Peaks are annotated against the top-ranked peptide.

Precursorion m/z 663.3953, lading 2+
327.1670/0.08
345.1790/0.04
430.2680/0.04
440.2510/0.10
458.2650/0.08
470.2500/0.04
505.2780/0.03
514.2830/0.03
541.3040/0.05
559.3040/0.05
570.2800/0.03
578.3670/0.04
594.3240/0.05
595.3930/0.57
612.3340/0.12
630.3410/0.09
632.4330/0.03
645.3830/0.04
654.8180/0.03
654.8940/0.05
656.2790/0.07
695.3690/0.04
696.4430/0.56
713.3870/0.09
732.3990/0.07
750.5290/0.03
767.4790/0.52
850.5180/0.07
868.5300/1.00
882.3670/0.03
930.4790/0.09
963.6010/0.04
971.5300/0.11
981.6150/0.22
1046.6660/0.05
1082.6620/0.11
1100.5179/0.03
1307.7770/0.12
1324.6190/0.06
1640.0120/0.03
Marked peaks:
327.17 b(4)-H2O+
345.18 b(4)+
430.27 a(5)+
440.25 b(5)-H2O+
458.27 b(5)+
541.30 b(6)-H2O+
559.30 b(6)+
578.37 y(5)-NH3+
595.39 y(5)+
612.33 b(7)-H2O+
630.34 b(7)+
696.44 y(6)+
713.39 b(8)-H2O+
767.48 y(7)+
850.52 y(8)-H2O+
868.53 y(8)+
963.60 y(9)-H2O+
981.62 y(9)+
1082.66 y(10)+
Proposed peptides:
1. GSVTLTATPPLLR (secure, 99%)
Modified residues: none | Theoretical neutral mass: 1324.7715 Da | Precursor mass error: +3.5 ppm | Explained intensity: 79% | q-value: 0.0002 | Measured neutral mass: 1324.776 Da | Specificity: one end was not made by the enzyme

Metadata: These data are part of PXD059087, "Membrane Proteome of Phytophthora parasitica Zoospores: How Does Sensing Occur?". The material is from Phytophthora nicotianae. Recorded for this sample: material: zoospore flagella membrane fraction; time: zoospore stage; medium: V8 liquid medium, then 2% water agar for 7 days, zoospores released in water; extract: membrane-enriched (Mem-PER), SDS-PAGE gel band in-gel tryptic digest. The sample was digested using trypsin. The measurements were made on timsTOF Pro.